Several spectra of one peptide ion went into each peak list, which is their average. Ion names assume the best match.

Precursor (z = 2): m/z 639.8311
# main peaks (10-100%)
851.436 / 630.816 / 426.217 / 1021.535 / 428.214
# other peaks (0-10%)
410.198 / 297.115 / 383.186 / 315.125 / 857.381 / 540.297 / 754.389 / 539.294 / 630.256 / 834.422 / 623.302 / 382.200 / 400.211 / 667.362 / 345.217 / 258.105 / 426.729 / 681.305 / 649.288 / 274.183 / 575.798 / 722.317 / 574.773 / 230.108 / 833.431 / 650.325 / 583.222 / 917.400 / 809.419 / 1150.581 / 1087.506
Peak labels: a2 = 230.108; b2 = 258.105; y2 = 274.183; b3-H2O = 297.115; b3 = 315.125; y3 = 345.217; a4 = 400.211; b4-H2O = 410.198; y8 2+ = 426.217; b4 = 428.214; y5 = 539.294; y11 2+ = 575.798; precursor-H2O 2+ = 630.816; y6-NH3 = 650.325; y6 = 667.362; b7-H2O = 722.317; y7 = 754.389; y8-H2O = 833.431; y8-NH3 = 834.422; y8 = 851.436; b9-NH3 = 917.400; y10 = 1021.535; b11-NH3 = 1087.506; y11 = 1150.581
Hits:
* QEGIPSQGHAVR: 0.99
Modifications: none; Theoretical neutral mass: 1277.6476 Da; Explained intensity: 84%; Backbone bonds with an ion: 9 of 11; Order not fixed by the main ion series: G8-H9, V11-R12

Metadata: Sample origin: Zea mays. Ions fragmented via CID.